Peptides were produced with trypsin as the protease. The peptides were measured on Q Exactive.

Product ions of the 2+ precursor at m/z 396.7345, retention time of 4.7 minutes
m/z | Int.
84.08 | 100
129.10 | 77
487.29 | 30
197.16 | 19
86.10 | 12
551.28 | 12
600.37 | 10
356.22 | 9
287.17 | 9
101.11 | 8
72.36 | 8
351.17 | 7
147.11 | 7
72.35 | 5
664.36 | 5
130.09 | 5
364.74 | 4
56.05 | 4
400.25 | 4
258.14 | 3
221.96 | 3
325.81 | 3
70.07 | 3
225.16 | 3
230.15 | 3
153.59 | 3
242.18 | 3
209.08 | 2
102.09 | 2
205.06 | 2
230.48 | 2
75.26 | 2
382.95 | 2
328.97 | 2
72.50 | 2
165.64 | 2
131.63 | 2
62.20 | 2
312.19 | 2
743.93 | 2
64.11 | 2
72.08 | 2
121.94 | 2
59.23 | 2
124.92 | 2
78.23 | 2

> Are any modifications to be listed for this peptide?
Affirmative: oxidation on M6.

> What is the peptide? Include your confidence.
KISLGM[Oxidation]K [confident, 98%]

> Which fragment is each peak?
{"K-17 immonium": 84.08, "L/I immonium": 86.10, "a1": 101.11, "y1-18": 129.10, "y1-17": 130.09, "y1": 147.11, "b2-17": 225.16, "y2-64": 230.15, "b2": 242.18, "y3-64": 287.17, "b3-17": 312.19, "y3": 351.17, "p-64^2+": 364.74, "y4-64": 400.25, "y5-64": 487.29, "y5": 551.28, "y6-64": 600.37, "y6": 664.36}

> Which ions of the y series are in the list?
y1, y3, y5 and y6.

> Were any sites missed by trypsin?
Cleavage was missed after K1, for a total of 1.

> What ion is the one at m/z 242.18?
m/z 242.18: b2, the first 2 residues (KI), charge 1+.